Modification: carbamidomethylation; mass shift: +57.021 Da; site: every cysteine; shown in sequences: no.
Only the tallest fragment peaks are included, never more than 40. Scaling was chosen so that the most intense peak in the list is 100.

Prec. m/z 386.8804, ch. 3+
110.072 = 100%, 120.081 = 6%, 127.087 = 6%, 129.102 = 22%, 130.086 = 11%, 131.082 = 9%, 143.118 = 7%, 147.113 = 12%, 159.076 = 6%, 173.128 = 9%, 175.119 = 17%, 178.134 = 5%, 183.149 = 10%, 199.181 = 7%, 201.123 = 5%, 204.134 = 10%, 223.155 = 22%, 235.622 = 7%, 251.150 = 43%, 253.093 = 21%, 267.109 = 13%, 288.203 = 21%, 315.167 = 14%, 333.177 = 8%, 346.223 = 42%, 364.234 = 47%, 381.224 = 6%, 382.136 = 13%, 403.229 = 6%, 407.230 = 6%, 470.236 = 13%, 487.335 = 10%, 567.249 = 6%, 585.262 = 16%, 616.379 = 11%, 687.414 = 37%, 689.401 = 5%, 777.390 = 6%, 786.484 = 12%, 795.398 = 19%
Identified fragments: y1+ 147.11, y2+ 204.13, y3+ 333.18, y4+ 470.24, y4++ 235.62, y5+ 585.26, y7+ 795.40, b2+ 251.15, b3+ 364.23, b6+ 689.40, y1-H2O+ 129.10, y1-NH3+ 130.09, y3-H2O+ 315.17, y5-H2O+ 567.25, y7-H2O+ 777.39, b3-H2O+ 346.22, a2+ 223.16, internal DH 253.09, internal HE 267.11, internal DHE 382.14, H immonium 110.07
Match: HLLPIDHEGK
Match confidence: 99%
Precursor error: +0.1 ppm; Bonds covered: 7 of 9; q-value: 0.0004; Precursor neutral mass: 1157.619 Da; Order taken from the database: H1-L2, P4-I5

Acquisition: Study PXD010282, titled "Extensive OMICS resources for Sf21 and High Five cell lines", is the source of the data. Organisms in this study: Spodoptera frugiperda and Trichoplusia ni. Enzymatic digestion was performed using trypsin. Fragment peaks have been charge-reduced to 1+ wherever their charge could be determined.